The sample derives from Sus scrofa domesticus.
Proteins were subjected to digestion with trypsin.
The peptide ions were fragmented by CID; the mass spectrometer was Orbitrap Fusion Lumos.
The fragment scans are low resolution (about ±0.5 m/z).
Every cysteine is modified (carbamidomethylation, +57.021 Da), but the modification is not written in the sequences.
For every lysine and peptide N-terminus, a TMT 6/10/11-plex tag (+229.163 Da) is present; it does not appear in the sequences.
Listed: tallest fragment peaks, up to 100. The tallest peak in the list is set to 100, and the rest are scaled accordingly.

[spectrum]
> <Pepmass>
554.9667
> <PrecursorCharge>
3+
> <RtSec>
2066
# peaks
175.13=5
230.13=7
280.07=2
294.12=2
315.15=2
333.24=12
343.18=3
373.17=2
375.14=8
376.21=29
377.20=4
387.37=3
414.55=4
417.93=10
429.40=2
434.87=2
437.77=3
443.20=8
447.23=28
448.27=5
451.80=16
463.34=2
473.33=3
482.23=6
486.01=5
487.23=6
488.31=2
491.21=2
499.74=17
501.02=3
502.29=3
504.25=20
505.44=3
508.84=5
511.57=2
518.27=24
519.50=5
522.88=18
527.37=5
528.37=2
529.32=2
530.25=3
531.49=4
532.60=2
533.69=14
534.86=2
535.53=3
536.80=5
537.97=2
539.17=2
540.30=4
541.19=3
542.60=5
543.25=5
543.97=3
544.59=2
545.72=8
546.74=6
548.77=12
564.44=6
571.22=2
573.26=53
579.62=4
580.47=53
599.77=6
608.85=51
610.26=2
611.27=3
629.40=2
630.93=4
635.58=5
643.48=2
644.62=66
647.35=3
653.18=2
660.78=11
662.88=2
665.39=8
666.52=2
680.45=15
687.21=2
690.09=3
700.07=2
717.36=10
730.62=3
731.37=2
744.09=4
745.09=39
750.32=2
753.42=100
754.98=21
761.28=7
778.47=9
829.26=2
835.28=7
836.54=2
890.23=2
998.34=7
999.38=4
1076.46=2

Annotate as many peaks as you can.
175.13 is y1; 375.14 is y3; 504.25 is y4; 761.28 is y7; 1076.46 is y9; 451.80 is b3²⁺; 522.88 is b5²⁺; 580.47 is b6²⁺; 644.62 is b7²⁺; 680.45 is b8²⁺; 745.09 is b9²⁺; 505.44 is y4 isotope

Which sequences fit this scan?
KWEAADEAER
Confidence: firm
Not ruled out: -